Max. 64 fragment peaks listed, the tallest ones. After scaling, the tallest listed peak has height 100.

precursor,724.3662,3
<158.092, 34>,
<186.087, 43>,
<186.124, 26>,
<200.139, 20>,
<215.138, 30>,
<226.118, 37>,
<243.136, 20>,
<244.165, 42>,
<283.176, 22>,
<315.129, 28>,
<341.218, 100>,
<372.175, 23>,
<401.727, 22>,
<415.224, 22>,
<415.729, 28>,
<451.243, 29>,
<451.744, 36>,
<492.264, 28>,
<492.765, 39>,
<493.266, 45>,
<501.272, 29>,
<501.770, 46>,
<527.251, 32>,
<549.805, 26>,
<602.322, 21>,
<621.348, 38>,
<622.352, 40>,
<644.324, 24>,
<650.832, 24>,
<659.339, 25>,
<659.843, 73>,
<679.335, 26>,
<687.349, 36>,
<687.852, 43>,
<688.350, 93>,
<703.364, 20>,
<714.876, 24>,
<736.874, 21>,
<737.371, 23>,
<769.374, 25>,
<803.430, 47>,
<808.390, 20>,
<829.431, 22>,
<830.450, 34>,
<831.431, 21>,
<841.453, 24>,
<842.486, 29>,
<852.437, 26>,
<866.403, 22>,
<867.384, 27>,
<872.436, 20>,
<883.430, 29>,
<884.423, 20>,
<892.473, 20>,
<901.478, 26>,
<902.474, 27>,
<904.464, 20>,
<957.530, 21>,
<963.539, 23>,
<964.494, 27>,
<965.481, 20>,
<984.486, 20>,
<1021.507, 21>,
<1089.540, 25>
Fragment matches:
158.092 → a2
186.087 → b2
244.165 → y2
315.129 → b3
341.218 → y3
808.390 → y13²⁺
872.436 → y14²⁺
964.494 → b8
1021.507 → b9
Peptide: NAELKFNFGEEEFKFPPK (99%)
Mods: none; Molecular formula: C103H147N23O29; Mass error: +1.5 ppm; Bonds covered: 8 of 17; Protein: ATP-dependent RNA helicase DDX1 (Ddx1, Q91VR5); Position in protein: 235-252; Protein's organism: Mus musculus; Neutral mass: 2170.077 Da; Order not fixed by the main ion series: N1-A2, F6-F8, E10-F15, P17-K18

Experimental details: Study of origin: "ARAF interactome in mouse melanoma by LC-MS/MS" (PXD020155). Source organism: Mus musculus. Digestion enzyme: trypsin. The peptide ions were fragmented by HCD; the mass spectrometer was Q Exactive HF-X.